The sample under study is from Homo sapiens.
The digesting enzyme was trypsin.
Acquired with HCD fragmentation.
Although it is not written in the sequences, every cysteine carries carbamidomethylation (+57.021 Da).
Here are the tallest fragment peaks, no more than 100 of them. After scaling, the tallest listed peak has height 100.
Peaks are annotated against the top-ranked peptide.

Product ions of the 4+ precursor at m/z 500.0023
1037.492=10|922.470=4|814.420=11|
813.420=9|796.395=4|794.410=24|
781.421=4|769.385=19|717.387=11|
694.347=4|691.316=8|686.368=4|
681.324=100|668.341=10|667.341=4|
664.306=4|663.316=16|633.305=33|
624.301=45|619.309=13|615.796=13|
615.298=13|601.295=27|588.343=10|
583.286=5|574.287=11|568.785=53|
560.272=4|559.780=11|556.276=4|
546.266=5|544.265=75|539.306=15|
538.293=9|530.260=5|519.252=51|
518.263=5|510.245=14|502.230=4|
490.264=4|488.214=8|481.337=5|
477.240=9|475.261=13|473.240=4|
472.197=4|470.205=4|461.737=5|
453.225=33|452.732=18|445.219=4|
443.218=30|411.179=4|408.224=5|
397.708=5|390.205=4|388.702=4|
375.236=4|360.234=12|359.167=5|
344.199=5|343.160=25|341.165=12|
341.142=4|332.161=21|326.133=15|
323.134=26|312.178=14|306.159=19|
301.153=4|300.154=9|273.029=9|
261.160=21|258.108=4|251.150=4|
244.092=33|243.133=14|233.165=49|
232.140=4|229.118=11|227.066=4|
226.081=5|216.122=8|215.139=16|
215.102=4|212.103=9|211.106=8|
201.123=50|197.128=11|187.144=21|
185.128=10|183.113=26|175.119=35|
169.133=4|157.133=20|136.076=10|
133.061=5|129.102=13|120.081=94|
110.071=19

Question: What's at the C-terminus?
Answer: Arginine, written R.

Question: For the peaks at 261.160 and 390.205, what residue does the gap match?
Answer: The spacing comes out at 129.045. That corresponds to glutamate (E), residue mass 129.043.

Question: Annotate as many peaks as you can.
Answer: 175.119 y1+ +R, 306.159 y2+ +M, 443.218 y3+ +H, 544.265 y4+ +T, 681.324 y5+ +H, 341.165 y5++, 794.410 y6+ +I, 397.708 y6++, 922.470 y7+ +Q, 461.737 y7++, 1037.492 y8+ +D, 519.252 y8++, 568.785 y9++ +V, 633.305 y10++ +E, 261.160 b2+ +FL, 390.205 b3+ +E, 518.263 b5+ +GA, 619.309 b6+ +T, 663.316 y5-H2O+, 332.161 y5-H2O++, 388.702 y6-H2O++, 452.732 y7-H2O++, 453.225 y7-NH3++, 510.245 y8-H2O++, 559.780 y9-H2O++, 560.272 y9-NH3++, 624.301 y10-H2O++, 601.295 b6-H2O+, 769.385 b14-NH3++, 233.165 a2+, 490.264 a5+, 187.144 internal-TI-CO, 197.128 internal-TI-H2O, 201.123 internal-EV-CO, 211.106 internal-EV-H2O, 215.102 internal-VD, 215.139 internal-TI, 229.118 internal-EV, 243.133 internal-LE, 244.092 internal-DQ, 251.150 internal-IH, 258.108 internal-EGA, 300.154 internal-LEG, 343.160 internal-VDQ, 110.071 imm(H), 120.081 imm(F)

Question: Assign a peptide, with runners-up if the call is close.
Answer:
#1 FLEGATIEVDQIHTHMR | 99%
Likely also present: KGTISFFEIDGRK/3 at m/z 499.94, with 360.234 y3+, 475.261 y4+, 588.343 y5+, 717.387 y6+, 781.421 b7+